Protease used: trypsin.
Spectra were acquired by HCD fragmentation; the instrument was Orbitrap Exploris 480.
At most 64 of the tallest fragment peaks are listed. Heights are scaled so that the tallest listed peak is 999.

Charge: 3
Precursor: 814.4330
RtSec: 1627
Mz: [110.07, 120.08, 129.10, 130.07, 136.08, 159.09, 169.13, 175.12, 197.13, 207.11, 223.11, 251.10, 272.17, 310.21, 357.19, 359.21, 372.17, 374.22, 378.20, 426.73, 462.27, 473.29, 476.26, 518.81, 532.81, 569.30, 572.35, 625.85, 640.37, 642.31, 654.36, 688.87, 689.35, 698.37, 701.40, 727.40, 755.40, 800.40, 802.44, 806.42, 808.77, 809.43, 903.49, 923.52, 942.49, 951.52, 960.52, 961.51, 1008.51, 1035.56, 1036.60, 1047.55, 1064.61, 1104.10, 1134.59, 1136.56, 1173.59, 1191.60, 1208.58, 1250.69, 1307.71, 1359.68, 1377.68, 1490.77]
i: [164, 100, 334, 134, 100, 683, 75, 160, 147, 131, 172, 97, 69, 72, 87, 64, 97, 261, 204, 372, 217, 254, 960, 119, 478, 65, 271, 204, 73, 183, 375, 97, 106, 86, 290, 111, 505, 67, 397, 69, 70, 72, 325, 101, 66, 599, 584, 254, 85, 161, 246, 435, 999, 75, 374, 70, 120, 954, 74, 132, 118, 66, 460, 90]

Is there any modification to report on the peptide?
None.

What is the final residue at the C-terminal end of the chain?
Residue: arginine (R).

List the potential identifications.
* SFHNRIPVIWGSSGTTEVVAQR (near certain)

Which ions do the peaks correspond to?
110.07 (imm H), 120.08 (imm F), 159.09 (imm W), 169.13 (int(PV-CO)), 175.12 (y1), 197.13 (int(PV)), 207.11 (a2), 310.21 (int(IPV)), 357.19 (y3-NH3), 372.17 (b3), 374.22 (y3), 378.20 (b6^2+), 426.73 (b7^2+), 473.29 (y4), 476.26 (b8^2+), 532.81 (b9^2+), 572.35 (y5), 625.85 (b10^2+), 642.31 (b5), 654.36 (b11^2+), 688.87 (b12-H2O^2+), 689.35 (y13^2+), 701.40 (y6), 755.40 (b6), 802.44 (y7), 903.49 (y8), 951.52 (b8), 960.52 (y9), 1035.56 (y19^2+), 1036.60 (a9), 1047.55 (y10), 1064.61 (b9), 1104.10 (y20^2+), 1134.59 (y11), 1173.59 (y12-H2O), 1191.60 (y12), 1250.69 (b10), 1307.71 (b11), 1359.68 (y13-H2O), 1377.68 (y13), 1490.77 (y14)